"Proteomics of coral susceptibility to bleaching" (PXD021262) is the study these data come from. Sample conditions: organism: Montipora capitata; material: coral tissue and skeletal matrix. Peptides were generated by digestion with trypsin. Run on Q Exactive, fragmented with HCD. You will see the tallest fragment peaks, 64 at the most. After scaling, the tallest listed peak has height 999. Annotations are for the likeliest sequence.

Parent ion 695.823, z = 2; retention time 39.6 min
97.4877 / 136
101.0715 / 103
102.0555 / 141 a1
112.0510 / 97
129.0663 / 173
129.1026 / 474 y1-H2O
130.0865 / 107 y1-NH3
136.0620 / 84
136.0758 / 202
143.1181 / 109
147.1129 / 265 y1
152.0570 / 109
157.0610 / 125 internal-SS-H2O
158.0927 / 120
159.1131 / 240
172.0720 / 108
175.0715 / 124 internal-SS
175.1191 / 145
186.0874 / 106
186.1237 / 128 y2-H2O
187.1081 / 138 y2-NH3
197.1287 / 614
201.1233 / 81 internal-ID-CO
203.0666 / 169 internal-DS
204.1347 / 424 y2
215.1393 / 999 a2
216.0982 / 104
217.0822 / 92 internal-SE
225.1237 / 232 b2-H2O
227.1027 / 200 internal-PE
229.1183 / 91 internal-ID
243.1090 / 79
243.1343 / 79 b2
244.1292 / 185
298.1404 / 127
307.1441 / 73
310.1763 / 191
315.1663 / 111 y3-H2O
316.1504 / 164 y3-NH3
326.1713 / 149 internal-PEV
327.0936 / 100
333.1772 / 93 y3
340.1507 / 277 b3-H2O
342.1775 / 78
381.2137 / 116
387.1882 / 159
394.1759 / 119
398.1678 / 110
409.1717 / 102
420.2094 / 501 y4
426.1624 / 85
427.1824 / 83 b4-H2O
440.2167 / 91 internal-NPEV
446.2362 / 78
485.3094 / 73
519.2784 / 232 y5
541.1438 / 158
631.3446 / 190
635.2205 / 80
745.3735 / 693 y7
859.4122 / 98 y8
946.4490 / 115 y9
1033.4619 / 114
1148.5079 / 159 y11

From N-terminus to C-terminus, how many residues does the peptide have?
Peptide length = 13 residues.

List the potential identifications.
EIDSSNPEVSEGK - 0.99

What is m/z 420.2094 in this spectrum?
m/z 420.2094 = y4; the last 4 residues (SEGK), charge 1+.